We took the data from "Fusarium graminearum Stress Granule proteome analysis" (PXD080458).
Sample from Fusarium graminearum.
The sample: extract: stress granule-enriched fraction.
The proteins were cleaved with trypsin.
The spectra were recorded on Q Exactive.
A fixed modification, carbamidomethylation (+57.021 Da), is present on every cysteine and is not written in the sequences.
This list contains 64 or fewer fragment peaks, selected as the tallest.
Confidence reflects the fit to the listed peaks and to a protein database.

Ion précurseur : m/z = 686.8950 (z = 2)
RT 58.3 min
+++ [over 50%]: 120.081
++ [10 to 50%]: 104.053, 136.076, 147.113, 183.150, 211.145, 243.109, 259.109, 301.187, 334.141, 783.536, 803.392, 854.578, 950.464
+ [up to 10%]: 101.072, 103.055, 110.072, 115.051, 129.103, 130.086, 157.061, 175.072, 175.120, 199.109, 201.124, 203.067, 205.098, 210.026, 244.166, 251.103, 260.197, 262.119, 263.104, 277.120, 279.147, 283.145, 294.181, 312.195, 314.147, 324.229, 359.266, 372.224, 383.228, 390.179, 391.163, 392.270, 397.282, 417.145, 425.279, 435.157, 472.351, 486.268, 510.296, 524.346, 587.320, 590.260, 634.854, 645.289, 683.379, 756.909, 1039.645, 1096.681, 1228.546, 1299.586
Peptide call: [+42.0106]-SFGGQAPTIIVLK, almost certain
Modified residues: acetylation on the N-terminus | Chemical formula: C64H105N15O18 | Theoretical neutral mass: 1371.7762 Da | Explained intensity: 50% | Bonds covered: 9 of 12 | Protein: T-complex protein 1 subunit eta (FUG_LOCUS356299, A0A4U9FH48) | Location: 2-14 | Organism: Gibberella zeae | Observed mass: 1371.775 Da
Fragment matches: {"immonium Q": 101.072, "immonium F": 120.081, "y1-H2O": 129.103, "y1-NH3": 130.086, "y1": 147.113, "internal GGQ": 243.109, "b2-H2O": 259.109, "y2": 260.197, "internal FGG": 262.119, "b2": 277.120, "internal PTI-H2O": 294.181, "internal PTI": 312.195, "internal GGQA": 314.147, "b3": 334.141, "y3": 359.266, "internal APTI": 383.228, "internal FGGQ": 390.179, "b4": 391.163, "y7++": 392.270, "internal PTII": 425.279, "y4": 472.351, "internal PTIIV": 524.346, "b6": 590.260, "y7": 783.536, "y8": 854.578, "y10": 1039.645, "y11": 1096.681}
Apparently also in the isolation window: SDMTPLIADYFDTTNAGPK [z=3] - b2 203.067, y2 244.166, y3 301.187, y4 372.224, b4 435.157, y5 486.268, y6 587.320, b6 645.289, y8 803.392, y9 950.464, y11 1228.546, y12 1299.586